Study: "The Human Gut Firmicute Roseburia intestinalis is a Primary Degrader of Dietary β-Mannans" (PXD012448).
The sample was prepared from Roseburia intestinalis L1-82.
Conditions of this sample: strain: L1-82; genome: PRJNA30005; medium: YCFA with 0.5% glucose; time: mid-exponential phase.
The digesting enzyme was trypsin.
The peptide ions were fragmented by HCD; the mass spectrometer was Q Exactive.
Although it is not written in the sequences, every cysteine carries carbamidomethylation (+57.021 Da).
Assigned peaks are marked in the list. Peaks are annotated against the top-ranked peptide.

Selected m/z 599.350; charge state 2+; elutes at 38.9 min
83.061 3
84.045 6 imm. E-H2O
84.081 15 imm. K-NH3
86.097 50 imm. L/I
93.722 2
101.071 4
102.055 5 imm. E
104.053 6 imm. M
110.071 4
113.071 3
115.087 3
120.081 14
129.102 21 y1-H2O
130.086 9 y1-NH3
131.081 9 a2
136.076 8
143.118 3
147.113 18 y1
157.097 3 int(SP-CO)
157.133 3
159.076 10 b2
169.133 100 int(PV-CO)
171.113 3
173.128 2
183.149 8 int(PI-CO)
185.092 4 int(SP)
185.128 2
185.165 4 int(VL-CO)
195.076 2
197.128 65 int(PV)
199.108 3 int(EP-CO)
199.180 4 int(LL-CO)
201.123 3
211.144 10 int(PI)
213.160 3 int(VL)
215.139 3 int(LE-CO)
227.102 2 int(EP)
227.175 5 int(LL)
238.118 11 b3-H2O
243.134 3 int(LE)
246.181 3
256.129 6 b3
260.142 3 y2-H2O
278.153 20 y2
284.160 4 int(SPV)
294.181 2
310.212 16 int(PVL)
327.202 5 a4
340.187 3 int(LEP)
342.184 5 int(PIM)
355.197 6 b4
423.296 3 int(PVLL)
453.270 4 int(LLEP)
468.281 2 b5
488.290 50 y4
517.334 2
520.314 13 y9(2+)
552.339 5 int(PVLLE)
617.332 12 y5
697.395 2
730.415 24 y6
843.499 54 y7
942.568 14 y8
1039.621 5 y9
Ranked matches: {"ASPVLLEPIMK": "99%"}
Elemental formula: C55H96N12O15S
Calculated monoisotopic mass: 1196.6839 Da
Intensity explained: 90%
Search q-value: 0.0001